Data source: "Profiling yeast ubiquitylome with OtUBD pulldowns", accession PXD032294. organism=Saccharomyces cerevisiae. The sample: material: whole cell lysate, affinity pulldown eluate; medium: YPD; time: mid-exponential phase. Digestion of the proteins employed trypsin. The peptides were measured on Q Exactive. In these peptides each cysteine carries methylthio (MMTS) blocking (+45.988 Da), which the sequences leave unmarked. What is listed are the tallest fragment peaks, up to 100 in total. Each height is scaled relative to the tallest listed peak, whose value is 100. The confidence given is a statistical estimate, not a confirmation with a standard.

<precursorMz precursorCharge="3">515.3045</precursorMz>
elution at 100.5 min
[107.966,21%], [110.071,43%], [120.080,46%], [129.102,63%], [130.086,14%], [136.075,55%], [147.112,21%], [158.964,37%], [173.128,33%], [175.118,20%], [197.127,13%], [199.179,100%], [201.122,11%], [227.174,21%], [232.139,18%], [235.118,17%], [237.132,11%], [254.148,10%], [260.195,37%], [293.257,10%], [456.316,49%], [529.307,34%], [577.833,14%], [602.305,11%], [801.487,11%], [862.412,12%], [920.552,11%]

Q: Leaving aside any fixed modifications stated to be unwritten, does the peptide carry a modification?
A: Nope.

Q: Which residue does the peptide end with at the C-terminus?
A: Lysine, written K.

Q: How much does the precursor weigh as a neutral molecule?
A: 1542.892 Da, where the mass equals 3 times (m/z − 1.00728).

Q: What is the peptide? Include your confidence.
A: LIYPHVEHVPVLK (99%)

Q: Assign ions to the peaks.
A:
| m/z | ion |
|---|---|
| 199.179 | a2 |
| 129.102 | y1-H2O |
| 136.075 | immonium Y |
| 456.316 | y4 |
| 110.071 | immonium H |
| 260.195 | y2 |
| 529.307 | y9²⁺ |
| 147.112 | y1 |
| 227.174 | b2 |
| 235.118 | int PH |
| 577.833 | y10²⁺ |
| 130.086 | y1-NH3 |
| 197.127 | int VP |
| 920.552 | y8 |
| 237.132 | int HV |

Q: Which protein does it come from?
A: Probable alpha-1,6-mannosyltransferase MNN11 (MNN11, P46985), residues 83 to 95.